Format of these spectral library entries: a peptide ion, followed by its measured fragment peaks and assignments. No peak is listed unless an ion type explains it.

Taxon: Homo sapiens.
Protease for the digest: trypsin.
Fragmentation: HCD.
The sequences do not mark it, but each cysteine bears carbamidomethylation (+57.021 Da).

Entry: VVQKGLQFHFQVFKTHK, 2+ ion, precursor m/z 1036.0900
110.072	704	immonium H
120.082	149	immonium F
129.103	797	y1-H2O
171.150	357	a2
199.145	256	b2
228.136	306	internal-VQ
239.114	822	internal-TH
257.159	146	internal-QK
266.162	715	y2-H2O
276.136	287	internal-QF
276.171	180	internal-FK
284.173	779	y2
327.204	338	b3
367.211	635	y3-H2O
385.220	999	y3
625.412	233	b6
660.381	690	y5
759.449	296	y6
870.497	264	y7-NH3
872.986	273	y14(2+)
928.510	252	y15-NH3(2+)
963.029	296	b16(2+)
1027.582	312	precursor-NH3(2+)
1171.637	389	y9
1184.666	328	b10
1411.809	346	b12
1429.755	332	y11-NH3
1616.866	374	y13
Reliability: very high, 99%

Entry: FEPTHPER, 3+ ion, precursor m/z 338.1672
110.072	332	immonium H
112.087	35	immonium R-NH3
120.081	999	immonium F
158.093	43	y1-NH3
171.113	95	internal-PT-CO
175.119	314	y1
181.097	29	internal-PT-H2O
199.108	65	internal-PT
211.119	38	internal-TH-CO
227.102	25	internal-EP
239.114	59	internal-TH
249.123	334	a2
277.119	62	b2
304.163	44	y2
384.188	39	y3-NH3
401.215	583	y3
538.272	153	y4
639.321	130	y5
Reliability: very high, 99%

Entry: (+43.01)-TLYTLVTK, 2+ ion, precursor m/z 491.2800
117.066	35	a1
129.102	131	y1-H2O
130.087	78	y1-NH3
136.076	336	immonium Y
145.061	154	b1
147.113	147	y1
187.145	999	internal-TL-CO
201.124	32	internal-VT
215.139	227	internal-TL
240.135	127	b2-H2O
248.161	202	y2
258.143	27	b2
314.208	85	internal-TLV
347.228	102	y3
360.193	89	internal-LYT-H2O
378.204	104	internal-LYT
460.316	36	y4
561.360	151	y5
706.419	31	y6-H2O
724.426	377	y6
837.509	97	y7
Reliability: high, 90%

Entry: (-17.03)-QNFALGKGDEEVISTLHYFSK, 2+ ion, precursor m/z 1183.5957
110.072	92	immonium H
120.081	197	immonium F
129.103	158	y1-H2O
234.146	98	y2
345.157	170	a3
373.151	761	b3
381.215	168	y3
416.193	86	a4
444.189	999	b4
544.278	392	y4
557.271	200	b5
614.294	100	b6
681.337	423	y5
794.421	94	y6
799.412	75	b8
876.950	82	y15(2+)
895.480	70	y7
905.456	299	y16(2+)
911.953	259	b17(2+)
914.441	199	b9
961.996	177	y17(2+)
982.501	414	y8
993.490	198	b18(2+)
997.521	96	y18(2+)
1067.024	110	b19(2+)
1095.594	254	y9
1174.587	223	precursor-H2O(2+)
1194.655	121	y10
1271.591	104	b12
1323.693	72	y11
1384.687	92	b13
1452.753	95	y12
1624.791	503	y14
1809.894	258	y16
1822.908	127	b17
Reliability: very high, 99%

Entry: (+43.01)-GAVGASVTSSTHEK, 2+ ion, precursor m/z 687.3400
110.072	64	immonium H
129.102	91	y1-H2O
144.077	86	a2
147.113	84	y1
157.097	62	internal-VG
172.072	699	b2
228.134	116	internal-AVG
243.145	470	a3
271.140	746	b3
328.162	935	b4
399.199	252	b5
413.215	191	y3
468.220	171	b6-H2O
486.230	66	b6
601.295	99	y5
789.374	582	y7
888.445	290	y8
975.476	685	y9
1046.515	194	y10
1085.526	108	y11-H2O
1103.535	999	y11
Reliability: very high, 99%